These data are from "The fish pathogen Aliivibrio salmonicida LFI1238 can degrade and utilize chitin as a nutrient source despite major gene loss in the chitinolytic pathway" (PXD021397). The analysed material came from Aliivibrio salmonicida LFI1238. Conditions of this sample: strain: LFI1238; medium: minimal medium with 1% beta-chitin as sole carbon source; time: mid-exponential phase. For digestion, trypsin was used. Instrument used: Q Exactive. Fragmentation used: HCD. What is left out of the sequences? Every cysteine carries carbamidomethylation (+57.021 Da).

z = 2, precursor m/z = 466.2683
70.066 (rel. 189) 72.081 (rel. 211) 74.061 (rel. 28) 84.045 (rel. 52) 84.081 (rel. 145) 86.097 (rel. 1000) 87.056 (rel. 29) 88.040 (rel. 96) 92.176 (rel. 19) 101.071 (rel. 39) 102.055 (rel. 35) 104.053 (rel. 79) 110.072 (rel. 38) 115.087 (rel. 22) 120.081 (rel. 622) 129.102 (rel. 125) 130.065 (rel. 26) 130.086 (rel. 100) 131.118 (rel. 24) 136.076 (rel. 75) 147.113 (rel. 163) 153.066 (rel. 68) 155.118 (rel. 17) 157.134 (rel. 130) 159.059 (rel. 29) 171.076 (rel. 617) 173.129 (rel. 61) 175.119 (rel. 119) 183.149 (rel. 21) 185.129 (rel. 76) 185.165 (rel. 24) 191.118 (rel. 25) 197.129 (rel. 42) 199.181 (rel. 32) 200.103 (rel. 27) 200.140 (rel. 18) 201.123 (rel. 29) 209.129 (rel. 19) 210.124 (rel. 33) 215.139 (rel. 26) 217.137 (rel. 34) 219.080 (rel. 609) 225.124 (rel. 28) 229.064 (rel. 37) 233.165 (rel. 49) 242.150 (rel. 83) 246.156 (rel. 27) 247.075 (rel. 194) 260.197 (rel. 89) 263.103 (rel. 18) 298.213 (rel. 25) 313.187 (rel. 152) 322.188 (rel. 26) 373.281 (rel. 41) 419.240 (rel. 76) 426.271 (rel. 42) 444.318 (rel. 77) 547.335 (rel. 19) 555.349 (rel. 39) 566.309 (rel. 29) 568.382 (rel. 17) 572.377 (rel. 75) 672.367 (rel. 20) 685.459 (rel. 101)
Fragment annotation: 84.045 (immonium Q-NH3) | 84.081 (immonium K-NH3) | 86.097 (immonium L/I) | 88.040 (a1) | 101.071 (immonium Q) | 104.053 (immonium M) | 129.102 (y1-H2O) | 130.086 (y1-NH3) | 147.113 (y1) | 157.134 (int(AL-CO)) | 185.129 (int(AL)) | 200.103 (int(QA)) | 219.080 (a2) | 229.064 (b2-H2O) | 242.150 (int(LQ)) | 247.075 (b2) | 260.197 (y2) | 298.213 (int(ALL)) | 313.187 (int(LQA)) | 373.281 (y3) | 426.271 (int(LQAL)) | 444.318 (y4) | 555.349 (y5-NH3) | 572.377 (y5) | 685.459 (y6)
Peptide call: DMLQALLK
Confidence: 0.99
Not ruled out: -
Mass error: +1.3 ppm | Matched intensity: 56% | Backbone bonds with an ion: 6 of 7 | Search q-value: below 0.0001 | Measured neutral mass: 930.522 Da | Residues the ladder does not order: D1-M2